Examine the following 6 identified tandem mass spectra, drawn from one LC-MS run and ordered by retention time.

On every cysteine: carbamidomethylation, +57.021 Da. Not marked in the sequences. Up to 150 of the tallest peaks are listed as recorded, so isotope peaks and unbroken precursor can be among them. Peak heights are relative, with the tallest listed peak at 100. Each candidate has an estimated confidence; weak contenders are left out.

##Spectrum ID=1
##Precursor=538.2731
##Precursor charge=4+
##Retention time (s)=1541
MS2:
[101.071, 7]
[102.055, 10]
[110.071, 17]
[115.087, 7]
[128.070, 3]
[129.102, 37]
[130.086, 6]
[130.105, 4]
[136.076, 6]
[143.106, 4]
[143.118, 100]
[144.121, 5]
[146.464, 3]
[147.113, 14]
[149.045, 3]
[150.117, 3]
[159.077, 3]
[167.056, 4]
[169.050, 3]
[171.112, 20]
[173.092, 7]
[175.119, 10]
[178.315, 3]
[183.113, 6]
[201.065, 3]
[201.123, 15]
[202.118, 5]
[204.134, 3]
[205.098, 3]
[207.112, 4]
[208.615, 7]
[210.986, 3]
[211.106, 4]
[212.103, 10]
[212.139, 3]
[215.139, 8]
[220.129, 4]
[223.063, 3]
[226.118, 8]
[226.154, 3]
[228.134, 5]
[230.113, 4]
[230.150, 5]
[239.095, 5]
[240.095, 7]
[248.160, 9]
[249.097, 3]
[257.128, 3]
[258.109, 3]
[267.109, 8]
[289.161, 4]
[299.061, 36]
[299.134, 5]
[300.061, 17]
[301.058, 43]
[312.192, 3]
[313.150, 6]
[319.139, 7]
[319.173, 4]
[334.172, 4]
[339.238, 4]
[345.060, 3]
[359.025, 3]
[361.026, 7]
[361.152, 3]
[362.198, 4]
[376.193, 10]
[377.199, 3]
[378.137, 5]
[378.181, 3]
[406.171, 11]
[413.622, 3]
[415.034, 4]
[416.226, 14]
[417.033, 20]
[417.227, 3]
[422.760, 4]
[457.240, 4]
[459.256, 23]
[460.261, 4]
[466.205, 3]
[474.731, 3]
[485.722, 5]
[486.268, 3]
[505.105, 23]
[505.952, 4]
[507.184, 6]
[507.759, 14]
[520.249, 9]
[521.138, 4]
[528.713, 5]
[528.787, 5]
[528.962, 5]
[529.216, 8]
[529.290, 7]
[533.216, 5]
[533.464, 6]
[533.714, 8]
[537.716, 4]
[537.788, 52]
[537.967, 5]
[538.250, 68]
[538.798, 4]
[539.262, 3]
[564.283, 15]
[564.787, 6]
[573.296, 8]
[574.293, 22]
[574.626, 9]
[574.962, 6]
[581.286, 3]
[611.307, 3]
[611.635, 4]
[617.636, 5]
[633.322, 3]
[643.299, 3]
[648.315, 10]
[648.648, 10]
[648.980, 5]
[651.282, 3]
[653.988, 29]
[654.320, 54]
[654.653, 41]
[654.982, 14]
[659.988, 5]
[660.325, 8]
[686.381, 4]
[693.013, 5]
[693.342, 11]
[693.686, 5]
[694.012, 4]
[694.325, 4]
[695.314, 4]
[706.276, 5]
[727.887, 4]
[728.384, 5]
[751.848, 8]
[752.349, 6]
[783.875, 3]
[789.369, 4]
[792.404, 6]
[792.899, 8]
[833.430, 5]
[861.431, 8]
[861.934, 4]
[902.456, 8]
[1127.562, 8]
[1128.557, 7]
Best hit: AVQEHEAQKPQSELNPNTK via the M+2 peak
Confidence: 98%
Monoisotopic mass: 2147.0607 Da
Bond coverage: 13 of 18
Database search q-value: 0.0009
Fragment matches:
m/z 101.071: imm Q
m/z 102.055: imm E
m/z 110.071: imm H
m/z 129.102: y1-H2O
m/z 130.086: y1-NH3
m/z 130.105: y1-H2O 13C
m/z 143.118: a2
m/z 144.121: a2 13C
m/z 147.113: y1
m/z 171.112: b2
m/z 173.092: y3-NH3²⁺
m/z 230.150: y2-H2O
m/z 248.160: y2
m/z 313.150: internal-PQS
m/z 362.198: y3
m/z 457.240: internal-EAQK
m/z 459.256: y4
m/z 460.261: y4 13C
m/z 466.205: internal-HEAQ
m/z 564.283: y10²⁺
m/z 564.787: y10²⁺ 13C
m/z 573.296: y5
m/z 574.293: y15³⁺
m/z 574.626: y15³⁺ 13C
m/z 574.962: y15³⁺ 13C2
m/z 659.988: y17³⁺
m/z 660.325: y17³⁺ 13C
m/z 686.381: y6
m/z 693.013: y18³⁺
m/z 693.342: y18³⁺ 13C
m/z 694.325: b6
m/z 727.887: y13²⁺
m/z 728.384: y13²⁺ 13C
m/z 792.404: y14²⁺
m/z 792.899: y14²⁺ 13C
m/z 902.456: y8
m/z 1127.562: y10
m/z 1128.557: y10 13C

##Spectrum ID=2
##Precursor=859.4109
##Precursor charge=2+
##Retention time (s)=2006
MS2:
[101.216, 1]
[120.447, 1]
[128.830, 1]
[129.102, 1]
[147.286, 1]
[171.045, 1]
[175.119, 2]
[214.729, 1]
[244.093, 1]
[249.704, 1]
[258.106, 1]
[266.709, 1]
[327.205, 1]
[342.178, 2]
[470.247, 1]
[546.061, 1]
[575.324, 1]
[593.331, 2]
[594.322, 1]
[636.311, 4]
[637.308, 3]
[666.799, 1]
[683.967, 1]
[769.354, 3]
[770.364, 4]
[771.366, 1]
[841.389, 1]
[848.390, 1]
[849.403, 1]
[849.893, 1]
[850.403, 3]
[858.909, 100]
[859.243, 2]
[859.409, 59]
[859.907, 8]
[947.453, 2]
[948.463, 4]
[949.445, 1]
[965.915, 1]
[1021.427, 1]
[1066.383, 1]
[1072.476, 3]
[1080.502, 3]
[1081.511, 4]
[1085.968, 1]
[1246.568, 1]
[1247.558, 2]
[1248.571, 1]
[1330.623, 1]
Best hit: AQGGRPSDVPDNYPSR via the M+2 peak
Confidence: 85%
Monoisotopic mass: 1714.8023 Da
Bond coverage: 5 of 15
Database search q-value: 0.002
Fragment matches:
m/z 175.119: y1
m/z 342.178: y3-NH3
m/z 470.247: b5
m/z 636.311: y5
m/z 769.354: b8
m/z 770.364: b8 13C
m/z 771.366: b8 13C2
m/z 848.390: y7
m/z 849.403: parent-H2O²⁺
m/z 849.893: parent-NH3²⁺
m/z 947.453: y8
m/z 948.463: b10-NH3
m/z 1080.502: b11
m/z 1081.511: b11 13C
m/z 1246.568: y11

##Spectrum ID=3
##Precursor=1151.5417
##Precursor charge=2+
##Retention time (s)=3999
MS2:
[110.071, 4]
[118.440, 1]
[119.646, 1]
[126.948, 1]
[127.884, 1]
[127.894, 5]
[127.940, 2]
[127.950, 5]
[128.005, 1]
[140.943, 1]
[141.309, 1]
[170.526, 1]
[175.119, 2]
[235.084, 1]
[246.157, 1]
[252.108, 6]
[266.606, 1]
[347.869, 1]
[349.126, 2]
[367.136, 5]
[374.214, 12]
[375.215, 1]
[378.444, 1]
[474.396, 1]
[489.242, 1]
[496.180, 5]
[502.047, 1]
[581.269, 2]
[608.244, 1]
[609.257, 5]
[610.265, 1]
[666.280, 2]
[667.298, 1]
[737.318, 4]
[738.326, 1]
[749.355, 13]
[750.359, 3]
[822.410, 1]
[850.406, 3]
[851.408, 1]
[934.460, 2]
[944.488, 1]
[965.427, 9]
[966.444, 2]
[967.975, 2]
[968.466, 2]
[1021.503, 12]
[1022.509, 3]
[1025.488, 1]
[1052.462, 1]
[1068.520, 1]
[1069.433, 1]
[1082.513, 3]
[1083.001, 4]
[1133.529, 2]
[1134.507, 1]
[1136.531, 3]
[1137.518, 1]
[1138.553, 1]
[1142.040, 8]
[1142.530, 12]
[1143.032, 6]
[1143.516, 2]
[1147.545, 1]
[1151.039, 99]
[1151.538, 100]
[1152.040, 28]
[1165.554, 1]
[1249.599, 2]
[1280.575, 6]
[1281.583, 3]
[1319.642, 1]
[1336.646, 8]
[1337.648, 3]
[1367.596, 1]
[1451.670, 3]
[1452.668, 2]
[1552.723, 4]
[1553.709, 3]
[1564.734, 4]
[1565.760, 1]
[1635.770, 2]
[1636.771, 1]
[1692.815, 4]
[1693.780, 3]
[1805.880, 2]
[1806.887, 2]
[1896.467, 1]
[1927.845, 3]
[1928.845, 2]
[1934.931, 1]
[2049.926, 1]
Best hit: HNDELGALDSIDSGKPYDQAR via the M+1 peak
Confidence: 99%
Monoisotopic mass: 2300.0669 Da
Bond coverage: 18 of 20
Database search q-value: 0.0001
Species: Marchantia polymorpha
Fragment matches:
m/z 110.071: imm H
m/z 175.119: y1
m/z 235.084: b2-NH3
m/z 246.157: y2
m/z 252.108: b2
m/z 349.126: b3-H2O
m/z 367.136: b3
m/z 374.214: y3
m/z 375.215: y3 13C
m/z 489.242: y4
m/z 496.180: b4
m/z 581.269: a5
m/z 609.257: b5
m/z 610.265: b5 13C
m/z 666.280: b6
m/z 737.318: b7
m/z 738.326: b7 13C
m/z 749.355: y6
m/z 750.359: y6 13C
m/z 822.410: a8
m/z 850.406: b8
m/z 851.408: b8 13C
m/z 934.460: y8
m/z 965.427: b9
m/z 967.975: y18²⁺
m/z 1021.503: y9
m/z 1022.509: y9 13C
m/z 1025.488: y19²⁺
m/z 1052.462: b10
m/z 1082.513: y20²⁺
m/z 1136.531: y10
m/z 1142.040: parent-H2O²⁺
m/z 1147.545: b11-H2O
m/z 1151.039: parent²⁺
m/z 1151.538: parent²⁺ 13C
m/z 1152.040: parent²⁺ 13C2
m/z 1165.554: b11
m/z 1249.599: y11
m/z 1280.575: b12
m/z 1281.583: b12 13C
m/z 1336.646: y12
m/z 1337.648: y12 13C
m/z 1367.596: b13
m/z 1451.670: y13
m/z 1452.668: y13 13C
m/z 1552.723: b15
m/z 1564.734: y14
m/z 1635.770: y15
m/z 1636.771: y15 13C
m/z 1692.815: y16
m/z 1805.880: y17
m/z 1806.887: y17 13C
m/z 1927.845: b18
m/z 1928.845: b18 13C
m/z 1934.931: y18

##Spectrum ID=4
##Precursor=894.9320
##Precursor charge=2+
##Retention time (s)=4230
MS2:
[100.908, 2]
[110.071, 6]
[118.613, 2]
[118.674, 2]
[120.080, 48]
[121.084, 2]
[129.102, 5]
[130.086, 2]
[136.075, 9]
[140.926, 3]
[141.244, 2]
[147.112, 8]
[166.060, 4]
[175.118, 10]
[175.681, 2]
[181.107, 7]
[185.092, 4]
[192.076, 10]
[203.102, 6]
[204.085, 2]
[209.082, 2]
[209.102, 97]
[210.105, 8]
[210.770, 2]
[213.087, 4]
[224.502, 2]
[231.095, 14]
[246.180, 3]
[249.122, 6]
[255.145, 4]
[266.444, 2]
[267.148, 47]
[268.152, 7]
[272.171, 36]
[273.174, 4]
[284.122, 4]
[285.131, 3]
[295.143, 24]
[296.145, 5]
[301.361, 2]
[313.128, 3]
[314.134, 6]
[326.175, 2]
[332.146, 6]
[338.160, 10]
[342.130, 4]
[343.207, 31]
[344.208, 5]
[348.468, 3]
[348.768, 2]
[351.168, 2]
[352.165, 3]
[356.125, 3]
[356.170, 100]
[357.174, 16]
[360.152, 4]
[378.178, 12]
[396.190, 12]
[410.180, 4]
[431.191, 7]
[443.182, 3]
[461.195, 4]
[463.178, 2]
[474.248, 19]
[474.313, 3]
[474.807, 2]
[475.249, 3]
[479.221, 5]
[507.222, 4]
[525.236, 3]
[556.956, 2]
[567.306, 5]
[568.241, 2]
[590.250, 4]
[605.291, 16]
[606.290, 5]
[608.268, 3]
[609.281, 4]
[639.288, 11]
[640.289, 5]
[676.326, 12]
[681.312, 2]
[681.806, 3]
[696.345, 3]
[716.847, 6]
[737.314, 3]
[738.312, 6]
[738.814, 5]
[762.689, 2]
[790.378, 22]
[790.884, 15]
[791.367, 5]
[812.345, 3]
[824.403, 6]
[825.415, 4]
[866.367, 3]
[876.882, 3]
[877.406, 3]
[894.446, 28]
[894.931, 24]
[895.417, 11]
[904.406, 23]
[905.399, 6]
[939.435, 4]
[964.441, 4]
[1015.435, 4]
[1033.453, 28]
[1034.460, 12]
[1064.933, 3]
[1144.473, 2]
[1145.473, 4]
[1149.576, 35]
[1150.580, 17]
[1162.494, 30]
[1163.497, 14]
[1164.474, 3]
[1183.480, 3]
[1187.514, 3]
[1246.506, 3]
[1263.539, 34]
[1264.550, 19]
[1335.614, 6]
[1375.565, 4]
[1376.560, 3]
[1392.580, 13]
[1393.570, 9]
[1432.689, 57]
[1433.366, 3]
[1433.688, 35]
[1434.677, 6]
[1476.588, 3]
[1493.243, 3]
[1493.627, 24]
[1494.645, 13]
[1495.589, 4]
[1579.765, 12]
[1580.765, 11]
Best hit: AHFPADPLDQEGTYVK via the M+1 peak
Confidence: 99%
Monoisotopic mass: 1786.8526 Da
Bond coverage: 9 of 15
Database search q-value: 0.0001
Species: Marchantia polymorpha
Fragment matches:
m/z 110.071: imm H
m/z 120.080: imm F
m/z 121.084: imm F 13C
m/z 129.102: y1-H2O
m/z 130.086: y1-NH3
m/z 136.075: imm Y
m/z 147.112: y1
m/z 181.107: a2
m/z 185.092: internal-DP-CO
m/z 209.102: b2
m/z 210.105: b2 13C
m/z 213.087: internal-DP
m/z 246.180: y2
m/z 284.122: internal-PAD
m/z 285.131: internal-HF
m/z 338.160: b3-H2O
m/z 356.170: b3
m/z 357.174: internal-LDQ
m/z 431.191: internal-FPAD
m/z 567.306: y5
m/z 609.281: internal-PADPLD
m/z 639.288: b6
m/z 640.289: internal-PLDQEG
m/z 681.312: b13-H2O²⁺
m/z 681.806: b13-NH3²⁺
m/z 696.345: y6
m/z 716.847: y13²⁺
m/z 790.378: y14²⁺
m/z 790.884: y14²⁺ 13C
m/z 824.403: y7
m/z 939.435: y8
m/z 964.441: b9
m/z 1149.576: y10
m/z 1150.580: y10 13C
m/z 1432.689: y13
m/z 1433.688: y13 13C
m/z 1579.765: y14
m/z 1580.765: y14 13C

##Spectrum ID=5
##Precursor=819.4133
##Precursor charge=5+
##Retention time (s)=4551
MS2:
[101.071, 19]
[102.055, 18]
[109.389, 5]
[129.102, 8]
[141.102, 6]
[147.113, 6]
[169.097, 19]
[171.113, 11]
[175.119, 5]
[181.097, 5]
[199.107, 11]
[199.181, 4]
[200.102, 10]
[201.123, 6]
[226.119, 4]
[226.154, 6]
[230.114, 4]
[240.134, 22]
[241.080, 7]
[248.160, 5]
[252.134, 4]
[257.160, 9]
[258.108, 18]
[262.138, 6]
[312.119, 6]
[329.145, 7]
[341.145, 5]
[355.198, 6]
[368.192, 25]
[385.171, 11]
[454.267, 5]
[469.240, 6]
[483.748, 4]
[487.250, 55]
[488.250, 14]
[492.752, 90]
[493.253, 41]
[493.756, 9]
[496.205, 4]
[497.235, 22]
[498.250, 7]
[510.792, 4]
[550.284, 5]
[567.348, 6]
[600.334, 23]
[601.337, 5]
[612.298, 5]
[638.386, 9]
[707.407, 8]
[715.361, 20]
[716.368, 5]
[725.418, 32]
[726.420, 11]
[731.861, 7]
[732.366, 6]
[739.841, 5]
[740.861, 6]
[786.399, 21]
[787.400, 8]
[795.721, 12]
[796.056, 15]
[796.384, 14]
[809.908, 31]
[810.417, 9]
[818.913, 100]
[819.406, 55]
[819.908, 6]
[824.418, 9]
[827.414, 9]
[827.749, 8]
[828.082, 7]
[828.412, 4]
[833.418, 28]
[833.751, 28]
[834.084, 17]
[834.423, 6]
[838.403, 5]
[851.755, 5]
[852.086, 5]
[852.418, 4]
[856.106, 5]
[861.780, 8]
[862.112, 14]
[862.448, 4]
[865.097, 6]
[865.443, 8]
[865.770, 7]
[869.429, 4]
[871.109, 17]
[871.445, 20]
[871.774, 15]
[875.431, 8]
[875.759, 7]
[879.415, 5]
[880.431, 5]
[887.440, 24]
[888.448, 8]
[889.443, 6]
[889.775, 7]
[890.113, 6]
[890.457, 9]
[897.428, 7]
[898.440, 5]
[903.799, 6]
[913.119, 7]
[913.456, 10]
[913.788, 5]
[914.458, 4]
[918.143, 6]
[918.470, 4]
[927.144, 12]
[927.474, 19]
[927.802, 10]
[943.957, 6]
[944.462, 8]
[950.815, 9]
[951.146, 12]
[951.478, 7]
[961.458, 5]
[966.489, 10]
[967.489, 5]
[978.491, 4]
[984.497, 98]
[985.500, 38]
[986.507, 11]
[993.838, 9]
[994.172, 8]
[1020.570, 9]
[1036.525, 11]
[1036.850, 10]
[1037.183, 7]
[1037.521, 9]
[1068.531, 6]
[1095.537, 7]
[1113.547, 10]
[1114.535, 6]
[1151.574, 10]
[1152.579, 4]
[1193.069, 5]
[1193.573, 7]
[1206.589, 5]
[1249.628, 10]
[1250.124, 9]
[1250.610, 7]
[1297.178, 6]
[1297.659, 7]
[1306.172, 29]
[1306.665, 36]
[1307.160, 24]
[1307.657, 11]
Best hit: KPEVIASPPTPAEQHDEKDTVDILPAAQEPTADLPQDK via the M+2 peak
Confidence: 85%
Alternatives: KPEVIASPPTPAEQHDEKDTVDILPAAQ[Deamidated]EPTADLPQDK via the M+1 peak - 10%
Either deamidation, or the instrument picked a heavier isotope.
Monoisotopic mass: 4090.0382 Da
Bond coverage: 21 of 37
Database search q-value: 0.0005
Species: Marchantia polymorpha
Fragment matches for the first candidate:
m/z 101.071: imm Q
m/z 102.055: imm E
m/z 129.102: y1-H2O
m/z 147.113: y1
m/z 169.097: b3-H2O²⁺
m/z 171.113: internal-PT-CO
m/z 181.097: internal-PT-H2O
m/z 199.107: internal-PT
m/z 200.102: internal-AQ
m/z 201.123: internal-TV
m/z 226.119: internal-PQ
m/z 226.154: b2
m/z 230.114: internal-EQ-CO
m/z 240.134: internal-PAA
m/z 258.108: internal-EQ
m/z 262.138: y2
m/z 329.145: internal-AEQ
m/z 341.145: internal-PQD
m/z 355.198: b3
m/z 368.192: internal-PAAQ
m/z 385.171: internal-PTAD
m/z 454.267: b4
m/z 469.240: y4-H2O
m/z 483.748: y9-H2O²⁺
m/z 487.250: y4
m/z 488.250: y4 13C
m/z 492.752: y9²⁺
m/z 493.253: y9²⁺ 13C
m/z 493.756: y9²⁺ 13C2
m/z 497.235: internal-PAAQE
m/z 510.792: b10²⁺
m/z 567.348: b5
m/z 600.334: y5
m/z 601.337: y5 13C
m/z 612.298: y11-H2O²⁺
m/z 638.386: b6
m/z 707.407: b7-H2O
m/z 715.361: y6
m/z 716.368: y6 13C
m/z 725.418: b7
m/z 726.420: b7 13C
m/z 731.861: y14-H2O²⁺
m/z 732.366: y14-H2O²⁺ 13C
m/z 740.861: y14²⁺
m/z 786.399: y7
m/z 787.400: y7 13C
m/z 795.721: b22³⁺
m/z 796.056: b22³⁺ 13C
m/z 796.384: b22³⁺ 13C2
m/z 833.418: b23³⁺
m/z 833.751: b23³⁺ 13C
m/z 834.084: b23³⁺ 13C2
m/z 834.423: b23³⁺ 13C3
m/z 869.429: y8-H2O
m/z 871.109: b24³⁺
m/z 871.445: b24³⁺ 13C
m/z 871.774: b24³⁺ 13C2
m/z 887.440: y8
m/z 888.448: y8 13C
m/z 927.144: b26³⁺
m/z 927.474: b26³⁺ 13C
m/z 927.802: b26³⁺ 13C2
m/z 950.815: b27³⁺
m/z 951.146: b27³⁺ 13C
m/z 951.478: b27³⁺ 13C2
m/z 966.489: y9-H2O
m/z 967.489: y9-H2O 13C
m/z 984.497: y9
m/z 985.500: y9 13C
m/z 986.507: y9 13C2
m/z 1020.570: b10
m/z 1036.525: b29³⁺
m/z 1095.537: y10-H2O
m/z 1113.547: y10
m/z 1193.069: b22²⁺
m/z 1193.573: b22²⁺ 13C
m/z 1249.628: b23²⁺
m/z 1250.124: b23²⁺ 13C
m/z 1297.178: b24-H2O²⁺
m/z 1297.659: b24-NH3²⁺
m/z 1306.172: b24²⁺
m/z 1306.665: b24²⁺ 13C
m/z 1307.160: b24²⁺ 13C2
m/z 1307.657: b24²⁺ 13C3

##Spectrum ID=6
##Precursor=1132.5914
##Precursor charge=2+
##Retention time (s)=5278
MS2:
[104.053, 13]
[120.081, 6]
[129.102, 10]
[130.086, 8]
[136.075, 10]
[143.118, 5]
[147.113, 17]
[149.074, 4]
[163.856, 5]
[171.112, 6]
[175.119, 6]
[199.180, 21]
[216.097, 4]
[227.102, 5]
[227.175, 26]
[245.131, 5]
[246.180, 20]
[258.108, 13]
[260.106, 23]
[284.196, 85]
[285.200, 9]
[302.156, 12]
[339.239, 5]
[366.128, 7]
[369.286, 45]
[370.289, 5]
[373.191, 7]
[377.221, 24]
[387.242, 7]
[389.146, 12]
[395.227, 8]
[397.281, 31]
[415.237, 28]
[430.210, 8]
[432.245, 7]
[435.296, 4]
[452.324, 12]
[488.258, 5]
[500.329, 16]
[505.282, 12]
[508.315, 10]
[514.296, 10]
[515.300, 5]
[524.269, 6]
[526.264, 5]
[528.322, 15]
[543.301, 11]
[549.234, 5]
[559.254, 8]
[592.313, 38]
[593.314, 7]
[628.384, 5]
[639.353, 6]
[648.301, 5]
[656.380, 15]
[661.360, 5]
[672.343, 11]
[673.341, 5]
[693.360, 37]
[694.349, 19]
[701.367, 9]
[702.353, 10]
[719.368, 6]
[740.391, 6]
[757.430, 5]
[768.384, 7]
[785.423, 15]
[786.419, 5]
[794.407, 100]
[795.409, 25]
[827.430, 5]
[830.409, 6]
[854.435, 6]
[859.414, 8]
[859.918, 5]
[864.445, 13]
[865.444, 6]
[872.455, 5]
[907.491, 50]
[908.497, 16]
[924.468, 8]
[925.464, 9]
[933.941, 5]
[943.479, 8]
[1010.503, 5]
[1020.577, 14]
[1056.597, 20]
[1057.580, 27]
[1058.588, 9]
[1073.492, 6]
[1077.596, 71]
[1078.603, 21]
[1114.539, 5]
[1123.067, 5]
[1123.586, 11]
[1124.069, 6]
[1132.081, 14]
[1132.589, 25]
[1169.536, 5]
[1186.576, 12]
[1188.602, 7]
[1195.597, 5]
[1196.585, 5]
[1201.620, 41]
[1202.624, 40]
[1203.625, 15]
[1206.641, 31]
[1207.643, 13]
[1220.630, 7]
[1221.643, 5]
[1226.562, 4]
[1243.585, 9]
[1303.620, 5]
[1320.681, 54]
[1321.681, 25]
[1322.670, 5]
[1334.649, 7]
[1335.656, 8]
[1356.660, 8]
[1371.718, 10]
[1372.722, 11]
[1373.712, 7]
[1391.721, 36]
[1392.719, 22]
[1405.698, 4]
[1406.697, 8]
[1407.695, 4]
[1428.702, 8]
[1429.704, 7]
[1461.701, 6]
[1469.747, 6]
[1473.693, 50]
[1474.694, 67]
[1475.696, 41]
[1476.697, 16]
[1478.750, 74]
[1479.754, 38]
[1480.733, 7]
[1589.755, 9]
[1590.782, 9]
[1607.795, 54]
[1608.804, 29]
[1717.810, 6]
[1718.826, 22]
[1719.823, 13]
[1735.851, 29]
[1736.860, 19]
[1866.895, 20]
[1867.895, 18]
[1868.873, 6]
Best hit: LLGLMQESANEGLITTSQMVK via the M+1 peak
Confidence: 99%
Monoisotopic mass: 2262.1600 Da
Bond coverage: 19 of 20
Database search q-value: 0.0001
Species: Marchantia polymorpha
Fragment matches:
m/z 104.053: imm M
m/z 129.102: y1-H2O
m/z 130.086: y1-NH3
m/z 143.118: internal-LG-CO
m/z 147.113: y1
m/z 171.112: internal-LG
m/z 199.180: a2
m/z 216.097: internal-SQ
m/z 227.175: b2
m/z 245.131: internal-LM
m/z 246.180: y2
m/z 258.108: internal-QE
m/z 260.106: internal-MQ
m/z 284.196: b3
m/z 285.200: b3 13C
m/z 302.156: internal-GLM
m/z 369.286: a4
m/z 370.289: a4 13C
m/z 373.191: internal-LMQ
m/z 377.221: y3
m/z 389.146: internal-MQE
m/z 397.281: b4
m/z 415.237: internal-LGLM
m/z 430.210: internal-GLMQ
m/z 488.258: y4-NH3
m/z 500.329: a5
m/z 505.282: y4
m/z 528.322: b5
m/z 592.313: y5
m/z 593.314: y5 13C
m/z 628.384: a6
m/z 639.353: b6-NH3
m/z 656.380: b6
m/z 693.360: y6
m/z 757.430: a7
m/z 785.423: b7
m/z 794.407: y7
m/z 795.409: y7 13C
m/z 854.435: b8-H2O
m/z 872.455: b8
m/z 907.491: y8
m/z 908.497: y8 13C
m/z 933.941: y17²⁺
m/z 1020.577: y9
m/z 1077.596: y10
m/z 1078.603: y10 13C
m/z 1132.081: parent²⁺
m/z 1132.589: parent²⁺ 13C
m/z 1186.576: b11
m/z 1206.641: y11
m/z 1207.643: y11 13C
m/z 1226.562: b12-NH3
m/z 1320.681: y12
m/z 1321.681: y12 13C
m/z 1391.721: y13
m/z 1392.719: y13 13C
m/z 1478.750: y14
m/z 1479.754: y14 13C
m/z 1607.795: y15
m/z 1608.804: y15 13C
m/z 1718.826: y16-NH3
m/z 1719.823: y16-NH3 13C
m/z 1735.851: y16
m/z 1736.860: y16 13C
m/z 1866.895: y17
m/z 1867.895: y17 13C

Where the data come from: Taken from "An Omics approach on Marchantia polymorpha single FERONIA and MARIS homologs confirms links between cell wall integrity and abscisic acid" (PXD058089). The material is from Marchantia polymorpha. Digestion was done with trypsin. Precursors were fragmented using HCD; instrument: Q Exactive Plus.